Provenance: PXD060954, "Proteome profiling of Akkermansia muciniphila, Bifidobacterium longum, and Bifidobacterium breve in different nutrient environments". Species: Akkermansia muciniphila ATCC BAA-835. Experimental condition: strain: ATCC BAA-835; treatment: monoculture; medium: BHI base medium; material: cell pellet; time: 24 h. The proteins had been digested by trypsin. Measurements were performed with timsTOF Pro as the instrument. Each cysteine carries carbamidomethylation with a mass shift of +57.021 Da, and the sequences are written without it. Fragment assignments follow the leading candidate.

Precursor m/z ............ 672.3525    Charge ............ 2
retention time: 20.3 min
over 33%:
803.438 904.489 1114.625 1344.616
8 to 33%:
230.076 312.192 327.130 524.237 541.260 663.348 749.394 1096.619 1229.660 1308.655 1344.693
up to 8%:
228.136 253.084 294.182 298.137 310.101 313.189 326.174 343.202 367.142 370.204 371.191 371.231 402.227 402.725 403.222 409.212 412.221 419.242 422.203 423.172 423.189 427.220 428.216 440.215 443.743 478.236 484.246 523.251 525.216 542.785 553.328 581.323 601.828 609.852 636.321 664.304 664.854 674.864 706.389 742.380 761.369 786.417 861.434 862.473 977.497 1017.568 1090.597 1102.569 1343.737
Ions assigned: {"y3": 419.242, "y6": 706.389, "y7": 803.438, "y7++": 402.227, "y8": 904.489, "y9": 1017.568, "y10": 1114.625, "y11": 1229.660, "b2": 230.076, "b3": 327.130, "b4": 440.215, "b5": 541.260, "y7-NH3": 786.417, "y8-H2O++": 443.743, "y10-H2O": 1096.619, "b3-NH3": 310.101, "b4-H2O": 422.203, "b4-NH3": 423.189, "b5-H2O": 523.251, "b5-NH3": 524.237, "a4": 412.221, "precursor-H2O++": 663.348, "internal PLT-H2O": 294.182, "internal PLT": 312.192, "internal DPLT": 427.220, "y7++ M+1": 402.725}
First choice: NDPLTPSSLLMR (confident, 99%)
PTMs: none
Chemical formula: C57H98N16O19S
Precursor error: -0.8 ppm
Explained intensity: 66%
Cleavages seen: 7 of 11
Protein match: ATP-dependent nuclease subunit B-like protein (Amuc_1562, B2ULJ6)
Position in protein: 566-577
Species: Akkermansia muciniphila
Observed mass: 1342.690 Da